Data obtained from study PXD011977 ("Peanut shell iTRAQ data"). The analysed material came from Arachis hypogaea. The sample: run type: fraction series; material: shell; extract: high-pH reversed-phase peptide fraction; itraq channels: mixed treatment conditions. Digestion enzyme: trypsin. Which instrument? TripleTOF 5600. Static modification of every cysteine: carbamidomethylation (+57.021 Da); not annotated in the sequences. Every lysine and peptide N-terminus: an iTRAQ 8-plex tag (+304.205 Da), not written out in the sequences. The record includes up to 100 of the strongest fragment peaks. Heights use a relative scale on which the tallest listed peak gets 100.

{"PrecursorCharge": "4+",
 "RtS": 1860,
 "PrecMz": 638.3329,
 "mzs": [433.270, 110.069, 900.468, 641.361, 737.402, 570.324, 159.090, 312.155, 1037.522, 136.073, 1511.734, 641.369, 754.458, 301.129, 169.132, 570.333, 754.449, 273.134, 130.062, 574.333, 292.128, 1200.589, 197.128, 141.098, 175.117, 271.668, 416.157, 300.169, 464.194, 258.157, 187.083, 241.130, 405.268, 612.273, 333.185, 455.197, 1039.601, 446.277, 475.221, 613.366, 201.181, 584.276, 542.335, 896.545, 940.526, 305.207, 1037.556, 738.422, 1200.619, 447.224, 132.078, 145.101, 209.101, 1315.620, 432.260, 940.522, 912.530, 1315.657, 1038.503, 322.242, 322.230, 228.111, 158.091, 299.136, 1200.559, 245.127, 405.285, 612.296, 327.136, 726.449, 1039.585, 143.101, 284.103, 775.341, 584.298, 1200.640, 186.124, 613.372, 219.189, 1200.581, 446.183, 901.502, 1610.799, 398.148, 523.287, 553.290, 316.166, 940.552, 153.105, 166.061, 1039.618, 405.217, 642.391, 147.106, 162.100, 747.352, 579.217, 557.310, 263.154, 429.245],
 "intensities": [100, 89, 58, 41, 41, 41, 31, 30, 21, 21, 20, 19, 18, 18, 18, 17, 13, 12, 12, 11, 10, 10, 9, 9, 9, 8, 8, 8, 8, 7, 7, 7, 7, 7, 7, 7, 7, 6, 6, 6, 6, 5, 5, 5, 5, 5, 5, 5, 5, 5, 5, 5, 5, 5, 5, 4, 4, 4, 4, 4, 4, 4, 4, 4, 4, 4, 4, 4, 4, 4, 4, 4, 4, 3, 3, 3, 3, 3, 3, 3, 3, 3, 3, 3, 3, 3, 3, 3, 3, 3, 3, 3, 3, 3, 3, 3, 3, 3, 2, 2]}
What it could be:
* QHALWVPVDYHYYQIASR: 99%
PTMs: only the fixed ones
Monoisotopic mass: 2549.3122 Da
Precursor mass error: -3.8 ppm
Share of listed intensity explained: 64%
Bond coverage: 15 of 17
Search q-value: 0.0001
From protein: Nucleoside phosphorylase domain-containing protein (Ahy_B10g104911, A0A444X720)
Species: Arachis hypogaea
Peak identities:
110.069	H immonium
136.073	Y immonium
158.091	y1-17
159.090	W immonium
175.117	y1
197.128	internal-VP
245.127	y2-17
273.134	internal-YH-28
292.128	internal-YQ
300.169	internal-LW
301.129	internal-YH
312.155	internal-PVD
316.166	y3-17
327.136	internal-YY
333.185	y3
405.217	internal-YQI
416.157	internal-DYH
429.245	y4-17
433.270	b1
446.277	y4
455.197	internal-YYQ
464.194	internal-YHY
475.221	internal-PVDY
542.335	a2
557.310	y5-17
570.333	b2
574.333	y5
579.217	internal-DYHY
613.372	a3
641.369	b3
737.402	y6
747.352	y12-18^2
754.449	b4
775.341	internal-PVDYHY
900.468	y7
940.526	b5
1037.522	y8
1039.601	b6
1200.581	y9
1315.620	y10
1511.734	y12
1610.799	y13